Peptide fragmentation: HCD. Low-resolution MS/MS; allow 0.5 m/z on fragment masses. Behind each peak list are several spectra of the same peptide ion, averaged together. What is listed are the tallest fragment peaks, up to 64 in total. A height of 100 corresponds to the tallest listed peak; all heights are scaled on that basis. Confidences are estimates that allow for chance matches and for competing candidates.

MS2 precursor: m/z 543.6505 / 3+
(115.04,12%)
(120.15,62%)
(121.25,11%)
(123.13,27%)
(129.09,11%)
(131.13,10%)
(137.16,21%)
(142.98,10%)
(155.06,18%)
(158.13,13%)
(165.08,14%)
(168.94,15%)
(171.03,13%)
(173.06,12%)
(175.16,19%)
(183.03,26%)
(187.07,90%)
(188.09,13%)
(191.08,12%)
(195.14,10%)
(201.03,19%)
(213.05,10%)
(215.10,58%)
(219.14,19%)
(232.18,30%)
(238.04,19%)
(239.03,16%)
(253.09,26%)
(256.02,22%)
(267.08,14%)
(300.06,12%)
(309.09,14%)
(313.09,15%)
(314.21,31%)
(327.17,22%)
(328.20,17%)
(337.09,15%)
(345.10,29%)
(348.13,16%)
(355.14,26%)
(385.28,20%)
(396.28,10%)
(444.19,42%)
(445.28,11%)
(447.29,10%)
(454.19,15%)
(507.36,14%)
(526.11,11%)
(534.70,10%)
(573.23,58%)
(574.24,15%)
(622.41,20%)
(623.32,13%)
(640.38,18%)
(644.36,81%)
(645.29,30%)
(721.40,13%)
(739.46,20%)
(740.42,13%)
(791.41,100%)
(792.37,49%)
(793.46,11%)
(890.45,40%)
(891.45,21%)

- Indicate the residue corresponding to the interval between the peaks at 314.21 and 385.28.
  The spacing of 71.07 matches alanine (A), whose residue mass is 71.04.

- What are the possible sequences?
  * TLVAPGTVVFAEVLGR, high, 99%

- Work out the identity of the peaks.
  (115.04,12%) n/a
(120.15,62%) Imm-F
(121.25,11%) n/a
(123.13,27%) n/a
(129.09,11%) n/a
(131.13,10%) n/a
(137.16,21%) n/a
(142.98,10%) n/a
(155.06,18%) n/a
(158.13,13%) n/a
(165.08,14%) n/a
(168.94,15%) n/a
(171.03,13%) n/a
(173.06,12%) n/a
(175.16,19%) y1
(183.03,26%) n/a
(187.07,90%) a2
(188.09,13%) n/a
(191.08,12%) n/a
(195.14,10%) n/a
(201.03,19%) n/a
(213.05,10%) n/a
(215.10,58%) b2
(219.14,19%) n/a
(232.18,30%) y2
(238.04,19%) n/a
(239.03,16%) n/a
(253.09,26%) n/a
(256.02,22%) n/a
(267.08,14%) n/a
(300.06,12%) n/a
(309.09,14%) n/a
(313.09,15%) n/a
(314.21,31%) b3
(327.17,22%) y3-H2O
(328.20,17%) n/a
(337.09,15%) n/a
(345.10,29%) y3
(348.13,16%) n/a
(355.14,26%) n/a
(385.28,20%) b4
(396.28,10%) n/a
(444.19,42%) y4
(445.28,11%) y4 iso1
(447.29,10%) n/a
(454.19,15%) n/a
(507.36,14%) n/a
(526.11,11%) n/a
(534.70,10%) n/a
(573.23,58%) y5
(574.24,15%) n/a
(622.41,20%) n/a
(623.32,13%) n/a
(640.38,18%) b7
(644.36,81%) y6
(645.29,30%) y6 iso1
(721.40,13%) n/a
(739.46,20%) b8
(740.42,13%) n/a
(791.41,100%) y7
(792.37,49%) y7 iso1
(793.46,11%) n/a
(890.45,40%) y8
(891.45,21%) y8 iso1